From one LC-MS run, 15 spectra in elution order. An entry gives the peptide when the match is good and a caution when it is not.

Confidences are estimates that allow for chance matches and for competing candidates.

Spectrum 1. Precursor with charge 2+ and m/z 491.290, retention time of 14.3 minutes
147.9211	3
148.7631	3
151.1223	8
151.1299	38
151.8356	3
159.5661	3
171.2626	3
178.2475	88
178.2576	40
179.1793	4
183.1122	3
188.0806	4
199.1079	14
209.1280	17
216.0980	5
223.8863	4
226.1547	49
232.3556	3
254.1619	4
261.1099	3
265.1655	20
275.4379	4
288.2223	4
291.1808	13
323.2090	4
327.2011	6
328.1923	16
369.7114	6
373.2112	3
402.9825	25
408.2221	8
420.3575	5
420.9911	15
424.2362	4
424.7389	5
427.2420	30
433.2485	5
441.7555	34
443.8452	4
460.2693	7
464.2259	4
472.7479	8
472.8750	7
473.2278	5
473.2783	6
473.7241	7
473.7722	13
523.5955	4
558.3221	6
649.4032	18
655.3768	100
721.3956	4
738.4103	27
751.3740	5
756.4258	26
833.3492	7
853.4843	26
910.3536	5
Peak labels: {"558.3221": "y5", "655.3768": "y6 +P", "328.1923": "y6++", "756.4258": "y7 +T", "853.4843": "y8 +P", "427.2420": "y8++", "226.1547": "b2 +KP", "327.2011": "b3 +T", "649.4032": "b6 +PPK", "738.4103": "y7-H2O", "369.7114": "y7-H2O++", "209.1280": "b2-NH3", "424.2362": "b8-NH3++", "199.1079": "int. PT", "216.0980": "int. SQ", "323.2090": "int. PPK"}
Likeliest peptide: KPTPPKSQV
Confidence: almost certain
Share of listed intensity explained: 44%

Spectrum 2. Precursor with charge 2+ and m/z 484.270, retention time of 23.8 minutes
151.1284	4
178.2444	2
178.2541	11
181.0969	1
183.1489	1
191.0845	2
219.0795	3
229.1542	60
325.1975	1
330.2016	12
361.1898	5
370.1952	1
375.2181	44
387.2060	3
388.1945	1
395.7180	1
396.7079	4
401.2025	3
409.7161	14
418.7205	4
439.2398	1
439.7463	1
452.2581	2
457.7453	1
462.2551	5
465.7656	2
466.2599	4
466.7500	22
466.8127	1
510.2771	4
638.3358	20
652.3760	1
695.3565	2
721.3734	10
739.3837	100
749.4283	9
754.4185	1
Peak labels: {"229.1542": "y2 +PL", "330.2016": "y3 +T", "325.1975": "b3 +APR", "439.2398": "b5 +GG", "510.2771": "b6 +A", "638.3358": "b7 +Q", "739.3837": "b8 +T", "370.1952": "b8++", "418.7205": "b9++ +P", "439.7463": "y9-H2O++", "721.3734": "b8-H2O", "361.1898": "b8-H2O++", "409.7161": "b9-H2O++"}
Likeliest peptide: APRGGAQTPL
Confidence: almost certain
Share of listed intensity explained: 65%

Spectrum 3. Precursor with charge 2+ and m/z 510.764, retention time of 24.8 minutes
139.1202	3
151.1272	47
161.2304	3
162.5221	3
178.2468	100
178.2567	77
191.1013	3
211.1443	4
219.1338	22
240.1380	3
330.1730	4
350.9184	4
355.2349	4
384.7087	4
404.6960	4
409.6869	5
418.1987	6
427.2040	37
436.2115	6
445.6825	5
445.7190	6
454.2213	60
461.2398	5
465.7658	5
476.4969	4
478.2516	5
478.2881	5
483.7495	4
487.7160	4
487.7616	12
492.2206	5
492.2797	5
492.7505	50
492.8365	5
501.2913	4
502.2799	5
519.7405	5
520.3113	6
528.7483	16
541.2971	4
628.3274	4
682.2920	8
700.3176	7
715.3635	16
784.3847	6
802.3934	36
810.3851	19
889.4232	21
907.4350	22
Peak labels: {"219.1338": "y2 +SL", "682.2920": "y7", "810.3851": "y8 +K", "907.4350": "y9 +P", "454.2213": "y9++", "211.1443": "b2 +LP", "541.2971": "b5 +KSD", "628.3274": "b6 +S", "715.3635": "b7 +S", "802.3934": "b8 +S", "889.4232": "b9 +S", "784.3847": "b8-H2O", "436.2115": "b9-H2O++"}
Likeliest peptide: LPKSDSSSSL
Confidence: almost certain
Share of listed intensity explained: 33%

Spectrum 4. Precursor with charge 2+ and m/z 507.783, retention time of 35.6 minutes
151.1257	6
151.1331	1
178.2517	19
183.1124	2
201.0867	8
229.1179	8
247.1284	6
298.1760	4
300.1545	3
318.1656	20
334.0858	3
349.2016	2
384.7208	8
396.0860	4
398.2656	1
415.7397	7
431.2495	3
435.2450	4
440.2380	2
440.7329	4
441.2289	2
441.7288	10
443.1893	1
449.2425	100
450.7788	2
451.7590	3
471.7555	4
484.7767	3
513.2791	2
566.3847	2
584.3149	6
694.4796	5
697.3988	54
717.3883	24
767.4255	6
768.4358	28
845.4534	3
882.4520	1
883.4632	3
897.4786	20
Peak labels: {"247.1284": "y2 +EV", "318.1656": "y3 +A", "431.2495": "y4 +I", "513.2791": "b4", "584.3149": "b5 +A", "697.3988": "b6 +I", "349.2016": "b6++", "768.4358": "b7 +A", "384.7208": "b7++", "897.4786": "b8 +E", "449.2425": "b8++", "229.1179": "y2-H2O", "300.1545": "y3-H2O", "440.2380": "b8-H2O++", "440.7329": "b8-NH3++", "201.0867": "int. EA"}
Likeliest peptide: RVQEAIAEV
Confidence: highly likely
Share of listed intensity explained: 69%

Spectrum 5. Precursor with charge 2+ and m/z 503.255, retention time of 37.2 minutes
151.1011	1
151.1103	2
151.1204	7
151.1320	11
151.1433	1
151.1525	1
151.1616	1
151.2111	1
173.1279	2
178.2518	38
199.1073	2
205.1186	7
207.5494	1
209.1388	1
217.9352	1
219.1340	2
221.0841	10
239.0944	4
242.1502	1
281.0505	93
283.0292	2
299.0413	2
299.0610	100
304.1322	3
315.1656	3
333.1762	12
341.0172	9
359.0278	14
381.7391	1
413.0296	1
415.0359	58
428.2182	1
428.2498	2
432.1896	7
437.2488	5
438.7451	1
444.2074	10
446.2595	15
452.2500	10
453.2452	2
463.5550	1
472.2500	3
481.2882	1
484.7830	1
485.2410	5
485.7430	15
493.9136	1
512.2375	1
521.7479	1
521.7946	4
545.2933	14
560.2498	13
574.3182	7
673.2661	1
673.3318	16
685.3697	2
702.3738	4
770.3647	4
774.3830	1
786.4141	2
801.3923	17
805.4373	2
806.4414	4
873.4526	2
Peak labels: {"205.1186": "y2 +SV", "333.1762": "y3 +Q", "446.2595": "y4 +I", "574.3182": "y5 +Q", "702.3738": "y6 +Q", "304.1322": "b3 +GM[Oxidation]V", "432.1896": "b4 +Q", "560.2498": "b5 +Q", "673.3318": "b6 +I", "801.3923": "b7 +Q", "315.1656": "y3-H2O", "428.2498": "y4-H2O"}
Likeliest peptide: GM[Oxidation]VQQIQSV
Confidence: almost certain
Share of listed intensity explained: 19%

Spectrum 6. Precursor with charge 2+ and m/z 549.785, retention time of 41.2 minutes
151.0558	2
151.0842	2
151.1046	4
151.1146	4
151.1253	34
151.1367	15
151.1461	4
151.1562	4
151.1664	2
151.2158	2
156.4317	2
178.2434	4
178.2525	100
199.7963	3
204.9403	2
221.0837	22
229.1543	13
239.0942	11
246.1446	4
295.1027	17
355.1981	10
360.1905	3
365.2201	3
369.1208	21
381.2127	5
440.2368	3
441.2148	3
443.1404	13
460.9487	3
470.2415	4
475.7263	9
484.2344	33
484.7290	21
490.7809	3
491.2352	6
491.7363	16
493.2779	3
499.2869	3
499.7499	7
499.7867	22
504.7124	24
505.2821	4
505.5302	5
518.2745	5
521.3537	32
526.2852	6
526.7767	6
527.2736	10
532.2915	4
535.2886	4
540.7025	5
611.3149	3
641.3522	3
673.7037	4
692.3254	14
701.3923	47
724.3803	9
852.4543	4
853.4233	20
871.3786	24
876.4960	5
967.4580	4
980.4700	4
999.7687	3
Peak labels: {"246.1446": "y2 +NL", "611.3149": "y5 +HVE", "852.4543": "y7 +IQ", "360.1905": "b3 +VM[Oxidation]I", "724.3803": "b6 +QHV", "853.4233": "b7 +E", "967.4580": "b8 +N", "484.2344": "b8++", "491.7363": "y8-NH3++", "470.2415": "b4-H2O", "475.7263": "b8-NH3++"}
Likeliest peptide: VM[Oxidation]IQHVENL
Confidence: almost certain
Share of listed intensity explained: 16%

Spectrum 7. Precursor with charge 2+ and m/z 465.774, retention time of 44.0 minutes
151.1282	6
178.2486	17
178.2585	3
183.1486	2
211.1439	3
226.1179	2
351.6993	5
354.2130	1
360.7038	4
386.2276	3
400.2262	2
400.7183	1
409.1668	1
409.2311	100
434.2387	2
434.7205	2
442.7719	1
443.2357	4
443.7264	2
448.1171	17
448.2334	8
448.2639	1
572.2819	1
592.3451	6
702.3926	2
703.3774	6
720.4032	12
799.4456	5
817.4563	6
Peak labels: {"592.3451": "y6", "720.4032": "y7 +Q", "360.7038": "y7++", "817.4563": "y8 +P", "409.2311": "y8++", "211.1439": "b2 +LP", "799.4456": "b8", "400.2262": "b8++", "703.3774": "y7-NH3", "400.7183": "y8-NH3++", "183.1486": "a2", "226.1179": "int. PQ", "354.2130": "int. PQK"}
Likeliest peptide: LPQKAGGFL
Confidence: almost certain
Share of listed intensity explained: 66%

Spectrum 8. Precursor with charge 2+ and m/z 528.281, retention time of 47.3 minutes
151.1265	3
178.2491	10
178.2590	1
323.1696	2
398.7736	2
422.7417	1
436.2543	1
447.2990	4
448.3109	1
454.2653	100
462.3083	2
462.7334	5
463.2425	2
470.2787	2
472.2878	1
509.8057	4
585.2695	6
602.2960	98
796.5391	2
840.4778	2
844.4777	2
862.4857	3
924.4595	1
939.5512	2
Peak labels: {"454.2653": "y4", "602.2960": "b5", "924.4595": "b8 +PPQ", "436.2543": "y4-H2O", "585.2695": "b5-NH3", "323.1696": "int. QPP"}
Likeliest peptide: VLM[Oxidation]NQPPQI
Confidence: highly likely
Share of listed intensity explained: 82%

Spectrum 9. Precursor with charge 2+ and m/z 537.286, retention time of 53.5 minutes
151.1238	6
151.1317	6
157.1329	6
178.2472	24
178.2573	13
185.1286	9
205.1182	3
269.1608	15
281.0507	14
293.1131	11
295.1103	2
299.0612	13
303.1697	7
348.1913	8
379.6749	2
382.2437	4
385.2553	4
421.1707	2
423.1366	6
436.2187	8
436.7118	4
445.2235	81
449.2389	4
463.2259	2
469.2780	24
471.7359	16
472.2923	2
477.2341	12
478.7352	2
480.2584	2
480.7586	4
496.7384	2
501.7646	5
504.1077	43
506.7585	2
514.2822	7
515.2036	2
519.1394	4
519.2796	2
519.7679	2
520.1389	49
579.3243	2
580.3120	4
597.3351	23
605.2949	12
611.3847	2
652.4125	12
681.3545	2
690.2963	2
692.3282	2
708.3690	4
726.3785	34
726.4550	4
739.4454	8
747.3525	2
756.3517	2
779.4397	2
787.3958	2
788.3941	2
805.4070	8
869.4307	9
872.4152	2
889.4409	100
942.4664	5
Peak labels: {"269.1608": "y2 +HI", "382.2437": "y3 +L", "469.2780": "y4 +S", "597.3351": "y5 +Q", "726.3785": "y6 +E", "889.4409": "y7 +Y", "445.2235": "y7++", "501.7646": "y8++ +L", "185.1286": "b2 +AL", "348.1913": "b3 +Y", "477.2341": "b4 +E", "605.2949": "b5 +Q", "692.3282": "b6 +S", "805.4070": "b7 +L", "942.4664": "b8 +H", "471.7359": "b8++", "579.3243": "y5-H2O", "580.3120": "y5-NH3", "708.3690": "y6-H2O", "872.4152": "y7-NH3", "436.2187": "y7-H2O++", "436.7118": "y7-NH3++", "787.3958": "b7-H2O", "463.2259": "b8-NH3++", "157.1329": "a2", "449.2389": "a4", "293.1131": "int. YE", "421.1707": "int. YEQ"}
Likeliest peptide: ALYEQSLHI
Confidence: almost certain
Share of listed intensity explained: 60%

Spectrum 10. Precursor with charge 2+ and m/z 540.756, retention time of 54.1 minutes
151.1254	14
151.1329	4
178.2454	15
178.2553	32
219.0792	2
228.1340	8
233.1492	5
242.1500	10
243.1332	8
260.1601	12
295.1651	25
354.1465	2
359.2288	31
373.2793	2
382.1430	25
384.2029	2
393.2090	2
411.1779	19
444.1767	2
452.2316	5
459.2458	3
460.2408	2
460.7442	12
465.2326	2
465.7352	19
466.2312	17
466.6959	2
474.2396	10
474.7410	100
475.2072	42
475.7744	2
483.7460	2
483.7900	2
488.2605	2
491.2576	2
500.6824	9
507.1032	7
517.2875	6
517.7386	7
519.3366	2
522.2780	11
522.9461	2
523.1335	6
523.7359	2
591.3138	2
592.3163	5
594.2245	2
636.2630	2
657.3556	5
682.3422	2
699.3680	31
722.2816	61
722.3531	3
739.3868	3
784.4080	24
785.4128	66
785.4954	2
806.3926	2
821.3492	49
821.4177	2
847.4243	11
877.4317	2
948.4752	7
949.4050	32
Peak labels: {"260.1601": "y2 +QL", "359.2288": "y3 +V", "699.3680": "y6 +PDQ", "219.0792": "b2 +AM[Oxidation]", "382.1430": "b3 +Y", "594.2245": "b5 +PD", "722.2816": "b6 +Q", "821.3492": "b7 +V", "949.4050": "b8 +Q", "242.1500": "y2-H2O", "243.1332": "y2-NH3", "682.3422": "y6-NH3", "354.1465": "a3"}
Likeliest peptide: AM[Oxidation]YPDQVQL
Confidence: almost certain
Share of listed intensity explained: 33%

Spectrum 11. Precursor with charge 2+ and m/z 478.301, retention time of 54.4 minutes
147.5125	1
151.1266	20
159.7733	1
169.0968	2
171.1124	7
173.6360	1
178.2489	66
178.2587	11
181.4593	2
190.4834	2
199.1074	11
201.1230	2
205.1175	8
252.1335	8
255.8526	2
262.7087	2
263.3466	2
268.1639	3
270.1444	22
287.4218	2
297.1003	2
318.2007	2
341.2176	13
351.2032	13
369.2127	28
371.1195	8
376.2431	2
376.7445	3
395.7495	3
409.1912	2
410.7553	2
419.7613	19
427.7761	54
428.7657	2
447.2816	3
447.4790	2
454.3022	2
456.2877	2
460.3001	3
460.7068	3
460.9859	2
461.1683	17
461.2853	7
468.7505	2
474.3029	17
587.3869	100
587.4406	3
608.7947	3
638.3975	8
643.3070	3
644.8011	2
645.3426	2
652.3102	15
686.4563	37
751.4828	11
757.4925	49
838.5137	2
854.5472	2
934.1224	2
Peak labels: {"205.1175": "y2 +SV", "318.2007": "y3 +I", "474.3029": "y4 +R", "587.3869": "y5 +I", "686.4563": "y6 +V", "757.4925": "y7 +A", "854.5472": "y8 +P", "427.7761": "y8++", "199.1074": "b2 +TP", "270.1444": "b3 +A", "369.2127": "b4 +V", "638.3975": "b6 +IR", "751.4828": "b7 +I", "376.2431": "b7++", "838.5137": "b8 +S", "419.7613": "b8++", "456.2877": "y4-H2O", "252.1335": "b3-H2O", "351.2032": "b4-H2O", "410.7553": "b8-H2O++", "171.1124": "a2", "341.2176": "a4", "169.0968": "int. PA", "201.1230": "int. IS", "268.1639": "int. PAV"}
Likeliest peptide: TPAVIRISV
Confidence: almost certain
Share of listed intensity explained: 68%

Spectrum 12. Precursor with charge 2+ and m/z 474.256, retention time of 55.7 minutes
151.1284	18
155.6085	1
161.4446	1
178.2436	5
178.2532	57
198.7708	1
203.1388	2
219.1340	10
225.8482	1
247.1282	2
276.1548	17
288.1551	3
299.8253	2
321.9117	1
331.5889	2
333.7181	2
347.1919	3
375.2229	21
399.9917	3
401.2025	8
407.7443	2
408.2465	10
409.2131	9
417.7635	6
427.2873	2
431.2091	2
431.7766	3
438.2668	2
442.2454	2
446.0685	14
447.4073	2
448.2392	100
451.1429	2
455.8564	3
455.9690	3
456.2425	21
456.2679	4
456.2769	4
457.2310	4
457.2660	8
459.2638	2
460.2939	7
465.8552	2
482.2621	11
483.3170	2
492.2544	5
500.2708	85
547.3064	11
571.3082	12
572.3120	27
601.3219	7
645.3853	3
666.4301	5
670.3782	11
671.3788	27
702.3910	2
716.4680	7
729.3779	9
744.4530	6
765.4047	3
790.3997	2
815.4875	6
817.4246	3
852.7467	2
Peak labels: {"219.1340": "y2 +SL", "347.1919": "y3 +Q", "448.2392": "y4 +T", "547.3064": "y5 +V", "401.2025": "b4", "500.2708": "b5 +V", "601.3219": "b6 +T", "729.3779": "b7 +Q", "431.2091": "y4-NH3", "482.2621": "b5-H2O"}
Likeliest peptide: GLTEVTQSL
Confidence: highly likely
Share of listed intensity explained: 40%

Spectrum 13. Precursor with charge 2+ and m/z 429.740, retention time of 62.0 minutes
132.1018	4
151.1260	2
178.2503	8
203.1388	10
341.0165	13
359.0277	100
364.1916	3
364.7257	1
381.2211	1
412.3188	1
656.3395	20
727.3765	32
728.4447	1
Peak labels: {"132.1018": "y1 +L", "203.1388": "y2 +A", "656.3395": "b7", "727.3765": "b8 +A"}
Likeliest peptide: APYGGPIAL
Confidence: highly likely
Share of listed intensity explained: 34%

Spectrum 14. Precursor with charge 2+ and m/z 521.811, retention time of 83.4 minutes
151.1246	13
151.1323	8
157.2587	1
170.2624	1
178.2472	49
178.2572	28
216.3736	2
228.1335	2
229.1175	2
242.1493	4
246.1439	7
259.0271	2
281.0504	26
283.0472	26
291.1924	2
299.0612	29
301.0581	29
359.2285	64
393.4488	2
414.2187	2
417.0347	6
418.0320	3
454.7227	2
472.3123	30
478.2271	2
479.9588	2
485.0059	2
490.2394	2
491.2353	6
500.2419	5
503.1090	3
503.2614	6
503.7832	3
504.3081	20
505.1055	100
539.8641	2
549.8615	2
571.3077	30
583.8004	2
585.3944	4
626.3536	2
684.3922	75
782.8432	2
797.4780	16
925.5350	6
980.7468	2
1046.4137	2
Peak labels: {"246.1439": "y2 +QV", "359.2285": "y3 +I", "472.3123": "y4 +L", "585.3944": "y5 +L", "571.3077": "b5", "684.3922": "b6 +L", "797.4780": "b7 +I", "925.5350": "b8 +Q", "228.1335": "y2-H2O", "229.1175": "y2-NH3"}
Likeliest peptide: SLQELLIQV
Confidence: more likely than not
Close rivals: DIQTLILQV (less likely)
Different peptides fit this precursor.

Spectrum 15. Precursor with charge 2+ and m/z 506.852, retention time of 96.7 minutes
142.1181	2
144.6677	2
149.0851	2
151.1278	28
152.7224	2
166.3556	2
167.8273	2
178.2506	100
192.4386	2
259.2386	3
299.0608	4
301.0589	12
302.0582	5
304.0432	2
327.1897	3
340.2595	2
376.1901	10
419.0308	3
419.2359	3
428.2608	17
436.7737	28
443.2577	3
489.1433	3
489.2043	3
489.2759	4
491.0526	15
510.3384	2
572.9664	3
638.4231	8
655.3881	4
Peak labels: none
Likeliest peptide: no reliable match

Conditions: The sample was obtained from Homo sapiens. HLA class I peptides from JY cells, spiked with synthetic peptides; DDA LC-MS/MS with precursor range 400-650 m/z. Sample details: strain: JY cell line. Digestion: none; peptides measured without protease treatment. Fragmentation | CID.